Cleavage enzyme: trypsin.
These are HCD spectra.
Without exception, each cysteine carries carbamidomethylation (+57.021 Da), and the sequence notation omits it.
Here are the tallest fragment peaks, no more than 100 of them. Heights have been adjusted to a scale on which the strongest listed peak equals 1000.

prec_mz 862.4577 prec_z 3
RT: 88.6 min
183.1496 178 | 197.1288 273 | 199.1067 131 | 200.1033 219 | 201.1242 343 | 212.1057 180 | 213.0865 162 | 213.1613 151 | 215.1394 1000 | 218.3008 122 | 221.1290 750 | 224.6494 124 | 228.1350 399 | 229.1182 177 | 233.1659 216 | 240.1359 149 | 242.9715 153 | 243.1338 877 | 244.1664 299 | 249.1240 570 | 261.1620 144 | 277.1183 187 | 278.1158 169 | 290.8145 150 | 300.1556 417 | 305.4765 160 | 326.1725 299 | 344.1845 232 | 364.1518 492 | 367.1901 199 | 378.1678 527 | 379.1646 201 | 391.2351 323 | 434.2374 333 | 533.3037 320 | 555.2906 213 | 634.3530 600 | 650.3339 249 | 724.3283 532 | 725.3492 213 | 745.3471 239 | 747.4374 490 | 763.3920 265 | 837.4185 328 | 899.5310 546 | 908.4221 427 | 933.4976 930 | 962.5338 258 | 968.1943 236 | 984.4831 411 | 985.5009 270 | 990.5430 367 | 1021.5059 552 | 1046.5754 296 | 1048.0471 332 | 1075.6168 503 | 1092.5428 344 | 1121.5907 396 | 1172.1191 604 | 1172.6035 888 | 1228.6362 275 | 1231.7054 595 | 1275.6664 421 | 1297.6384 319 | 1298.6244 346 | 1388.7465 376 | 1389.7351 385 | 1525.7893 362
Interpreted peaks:
- a(2), 215.1394
- b(2), 243.1338
- IGE internal, 300.1556
- b(3)-H2O, 326.1725
- b(3), 344.1845
- TFD internal, 364.1518
- ETF internal, 378.1678
- y(4), 434.2374
- y(5), 533.3037
- y(6), 634.3530
- y(7), 747.4374
- y(14)++, 763.3920
- y(9), 933.4976
- y(18)++, 990.5430
- y(10), 1046.5754
- y(19)++, 1048.0471
- y(20)++, 1121.5907
- y(21)++, 1172.1191
- y(12), 1275.6664
- y(13), 1388.7465
- y(14), 1525.7893
Best candidate: IETFDIVLEHLNDIGELTVGTTR, probability 99%
Mods: none; Calculated monoisotopic mass: 2584.3384 Da; Explained intensity: 41%; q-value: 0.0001